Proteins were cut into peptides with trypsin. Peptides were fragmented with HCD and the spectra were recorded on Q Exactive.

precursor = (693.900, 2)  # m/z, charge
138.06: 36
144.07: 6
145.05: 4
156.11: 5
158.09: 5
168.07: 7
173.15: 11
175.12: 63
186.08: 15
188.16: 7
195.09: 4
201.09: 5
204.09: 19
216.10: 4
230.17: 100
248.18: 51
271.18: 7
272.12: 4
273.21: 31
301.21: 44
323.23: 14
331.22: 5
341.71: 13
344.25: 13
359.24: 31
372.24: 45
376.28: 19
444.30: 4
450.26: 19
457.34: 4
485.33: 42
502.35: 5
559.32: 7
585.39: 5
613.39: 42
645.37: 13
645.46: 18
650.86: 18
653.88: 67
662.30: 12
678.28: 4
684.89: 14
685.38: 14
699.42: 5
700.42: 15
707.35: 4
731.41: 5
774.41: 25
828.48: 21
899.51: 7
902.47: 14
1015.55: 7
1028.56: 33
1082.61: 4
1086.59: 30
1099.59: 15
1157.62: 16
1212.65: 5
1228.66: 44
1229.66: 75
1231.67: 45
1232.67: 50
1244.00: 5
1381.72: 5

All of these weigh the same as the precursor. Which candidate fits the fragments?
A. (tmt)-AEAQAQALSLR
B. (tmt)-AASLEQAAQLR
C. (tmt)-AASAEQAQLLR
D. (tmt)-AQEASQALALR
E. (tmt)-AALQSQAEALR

The answer is E.

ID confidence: 99%
Ion assignments: y1-NH3 158.09, y1 175.12, internal-AE 201.09, internal-QS 216.10, intact tag 230.17, y2-NH3 271.18, internal-AEA 272.12, a1 273.21, b1 301.21, a2 344.25, y3 359.24, b2 372.24, a3 457.34, b3 485.33, y5 559.32, a4 585.39, b4 613.39, precursor-H2O++ 684.89, precursor-NH3++ 685.38, b5 700.42, y7 774.41, b6 828.48, b7 899.51, y8 902.47, y9 1015.55, b8 1028.56, y10 1086.59, b9 1099.59